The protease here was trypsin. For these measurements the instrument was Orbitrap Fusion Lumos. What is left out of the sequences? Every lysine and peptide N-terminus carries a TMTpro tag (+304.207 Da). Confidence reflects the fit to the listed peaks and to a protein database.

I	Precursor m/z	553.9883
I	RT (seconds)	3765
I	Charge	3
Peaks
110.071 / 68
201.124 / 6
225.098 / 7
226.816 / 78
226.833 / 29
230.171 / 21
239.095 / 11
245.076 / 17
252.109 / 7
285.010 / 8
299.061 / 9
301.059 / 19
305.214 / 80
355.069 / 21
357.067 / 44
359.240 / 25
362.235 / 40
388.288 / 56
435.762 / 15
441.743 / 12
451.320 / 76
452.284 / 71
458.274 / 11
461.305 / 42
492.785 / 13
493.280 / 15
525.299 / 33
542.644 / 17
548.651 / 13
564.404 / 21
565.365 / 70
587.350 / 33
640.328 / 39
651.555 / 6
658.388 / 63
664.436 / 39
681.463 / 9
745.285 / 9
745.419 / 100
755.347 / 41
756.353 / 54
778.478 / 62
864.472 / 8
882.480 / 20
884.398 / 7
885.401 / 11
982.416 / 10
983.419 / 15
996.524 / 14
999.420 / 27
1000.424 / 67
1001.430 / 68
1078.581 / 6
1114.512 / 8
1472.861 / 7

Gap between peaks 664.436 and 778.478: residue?
The gap amounts to 114.042; the matching residue is asparagine (N) at residue mass 114.043.

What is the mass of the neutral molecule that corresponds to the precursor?
1658.943 Da, where the mass equals 3 times (m/z − 1.00728).

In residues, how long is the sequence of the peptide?
It contains 12 residues.

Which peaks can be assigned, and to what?
110.071: imm. H
305.214: cleaved tag
359.240: y3
441.743: y8^2+
452.284: b1
458.274: b5^2+
492.785: b6-H2O^2+
493.280: b6-NH3^2+
565.365: b2
587.350: y5
658.388: y6
664.436: b3
745.419: y7
778.478: b4
864.472: y8-H2O
882.480: y8
996.524: y9

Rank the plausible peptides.
FIVNHSAVEALR
Estimated confidence: very high, 99%

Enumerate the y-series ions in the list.
y3, y5, y6, y7, y8 and y9.

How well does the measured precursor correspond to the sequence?
Calculated m/z: 553.9882; error: +0.1 ppm.